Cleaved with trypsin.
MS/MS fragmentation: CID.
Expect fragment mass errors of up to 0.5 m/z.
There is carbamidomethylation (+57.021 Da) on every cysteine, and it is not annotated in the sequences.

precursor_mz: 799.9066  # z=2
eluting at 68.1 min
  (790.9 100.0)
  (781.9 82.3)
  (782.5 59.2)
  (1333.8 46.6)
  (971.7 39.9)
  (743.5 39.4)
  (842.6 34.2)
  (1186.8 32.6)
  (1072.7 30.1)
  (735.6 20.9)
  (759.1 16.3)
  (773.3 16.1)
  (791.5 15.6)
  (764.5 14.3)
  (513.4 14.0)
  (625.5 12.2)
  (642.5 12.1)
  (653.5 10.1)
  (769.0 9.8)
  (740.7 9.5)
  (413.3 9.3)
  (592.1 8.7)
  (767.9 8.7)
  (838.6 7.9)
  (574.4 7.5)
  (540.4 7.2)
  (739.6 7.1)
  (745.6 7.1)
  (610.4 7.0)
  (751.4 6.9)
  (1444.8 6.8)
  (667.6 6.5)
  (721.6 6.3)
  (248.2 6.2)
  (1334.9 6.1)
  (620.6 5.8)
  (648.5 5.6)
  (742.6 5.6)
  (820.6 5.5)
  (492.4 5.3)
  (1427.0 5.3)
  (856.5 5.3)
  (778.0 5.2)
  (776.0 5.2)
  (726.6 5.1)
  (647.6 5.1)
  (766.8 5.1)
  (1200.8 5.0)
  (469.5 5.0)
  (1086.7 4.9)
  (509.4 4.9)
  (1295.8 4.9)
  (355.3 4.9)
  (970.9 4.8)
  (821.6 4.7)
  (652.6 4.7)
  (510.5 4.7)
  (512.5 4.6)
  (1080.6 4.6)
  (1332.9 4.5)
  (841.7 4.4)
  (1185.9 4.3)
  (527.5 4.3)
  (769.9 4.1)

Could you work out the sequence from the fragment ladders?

Precursor m/z 799.9066 at 2+ works out to 1597.799 Da neutral mass.

y series | from C-terminus | start H2O + H+ (19.018):
y ion 513.4: +494.4 = a gap, not read here
y ion 642.5: +129.1 = E
y ion 743.5: +101.0 = T
y ion 842.6: +99.1 = V
y ion 971.7: +129.1 = E
y ion 1072.7: +101.0 = T
y ion 1186.8: +114.1 = N
y ion 1333.8: +147.0 = F
From the last y ion to the whole peptide (MH+): 265.0 = a gap that could be H + K/Q

b-ion ladder, read starting at the N-terminus, from a single proton (1.007):
b ion 413.3: +412.3 = a gap, not read here
b ion 527.5: +114.2 = N
b ion 856.5: +329.0 = a gap, not read here
b ion 1086.7: +230.2 = a gap that could be D + D, or E + T, or M + V
b ion 1200.8: +114.1 = N
b ion 1444.8: +244.0 = a gap that could be D + E, or F + P, or L/I + M, or M(+15.99) + P
What is left from the last b ion to MH+ less water: 136.0 = a gap, not read here

What the steps support is [265.0]FNTEVTEN[244.0][136.0]; they leave the rest open.

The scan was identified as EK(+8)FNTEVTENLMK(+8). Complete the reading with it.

265.0 Da is EK(+8), whose residues add up to 265.152.
244.0 Da is LM, whose residues add up to 244.125.
136.0 Da is K(+8), whose residues add up to 136.109.
Total: 1597.799 Da calculated, 1597.799 Da from the precursor.

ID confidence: 0.99
Peak labels: 790.9 [precursor-H2O++] | 1333.8 [y11] | 971.7 [y8] | 743.5 [y6] | 842.6 [y7] | 1186.8 [y10] | 1072.7 [y9] | 735.6 [y12++] | 513.4 [y4] | 625.5 [y5-NH3] | 642.5 [y5] | 413.3 [b3] | 592.1 [b10-H2O++] | 838.6 [b7-H2O] | 739.6 [b6-H2O] | 610.4 [b5-H2O] | 1444.8 [b12] | 667.6 [y11++] | 1334.9 [y11 isotope] | 856.5 [b7] | 1200.8 [b10] | 1086.7 [b9] | 509.4 [b4-H2O] | 1295.8 [b11-H2O] | 527.5 [b4]